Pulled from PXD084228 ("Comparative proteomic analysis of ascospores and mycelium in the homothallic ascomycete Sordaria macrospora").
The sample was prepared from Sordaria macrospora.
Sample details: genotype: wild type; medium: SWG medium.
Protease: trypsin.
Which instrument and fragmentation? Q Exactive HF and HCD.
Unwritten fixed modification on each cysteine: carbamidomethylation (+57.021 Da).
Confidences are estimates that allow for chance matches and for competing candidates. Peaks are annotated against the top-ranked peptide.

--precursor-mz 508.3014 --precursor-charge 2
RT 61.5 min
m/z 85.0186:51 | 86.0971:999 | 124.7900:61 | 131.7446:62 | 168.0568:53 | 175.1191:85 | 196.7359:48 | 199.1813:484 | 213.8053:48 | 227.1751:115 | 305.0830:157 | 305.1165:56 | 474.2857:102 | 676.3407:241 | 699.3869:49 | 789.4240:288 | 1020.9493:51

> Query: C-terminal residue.
R, that is, arginine.

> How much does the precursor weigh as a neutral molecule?
(m/z − 1.00728) × 2 = 1014.588 Da.

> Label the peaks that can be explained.
- y(1), 175.1191
- y(3), 474.2857
- y(5), 676.3407
- y(6), 789.4240
- b(2), 227.1751
- a(2), 199.1813
- L/I immonium, 86.0971

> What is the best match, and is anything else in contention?
ILISDWLR
Reliability: 98%

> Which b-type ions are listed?
b2.

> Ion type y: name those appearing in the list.
y1, y3, y5 and y6.